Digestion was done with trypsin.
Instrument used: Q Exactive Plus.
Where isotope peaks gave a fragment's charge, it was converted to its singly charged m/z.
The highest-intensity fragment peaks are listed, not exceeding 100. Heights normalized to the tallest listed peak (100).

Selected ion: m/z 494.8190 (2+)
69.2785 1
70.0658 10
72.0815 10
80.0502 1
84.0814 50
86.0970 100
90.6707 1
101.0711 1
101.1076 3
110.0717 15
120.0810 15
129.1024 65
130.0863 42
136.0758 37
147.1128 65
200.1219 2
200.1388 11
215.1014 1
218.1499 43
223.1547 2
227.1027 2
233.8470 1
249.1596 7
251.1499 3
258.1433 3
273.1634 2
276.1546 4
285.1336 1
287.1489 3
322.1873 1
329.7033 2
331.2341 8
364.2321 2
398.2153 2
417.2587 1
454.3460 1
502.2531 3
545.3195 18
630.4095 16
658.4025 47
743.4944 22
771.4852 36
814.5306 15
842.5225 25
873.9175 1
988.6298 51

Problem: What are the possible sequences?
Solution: FRIQLLAK (0.99)

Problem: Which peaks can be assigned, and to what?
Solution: {"immonium K-NH3": 84.0814, "immonium L/I": 86.0970, "immonium Q": 101.0711, "immonium K": 101.1076, "immonium F": 120.0810, "y(1)-H2O": 129.1024, "y(1)-NH3": 130.0863, "y(1)": 147.1128, "y(2)-H2O": 200.1388, "y(2)": 218.1499, "b(4) 2+": 273.1634, "b(2)-NH3": 287.1489, "b(5) 2+": 329.7033, "y(3)": 331.2341, "b(3)": 417.2587, "b(4)": 545.3195, "a(5)": 630.4095, "b(5)": 658.4025, "a(6)": 743.4944, "b(6)": 771.4852, "a(7)": 814.5306, "b(7)": 842.5225, "parent": 988.6298}

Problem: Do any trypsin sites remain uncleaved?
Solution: Cleavage did not occur after R2; the total is 1.

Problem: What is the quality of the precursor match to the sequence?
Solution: Error +0.5 ppm vs. calculated m/z 494.8187.

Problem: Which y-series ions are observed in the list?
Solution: y1, y2 and y3.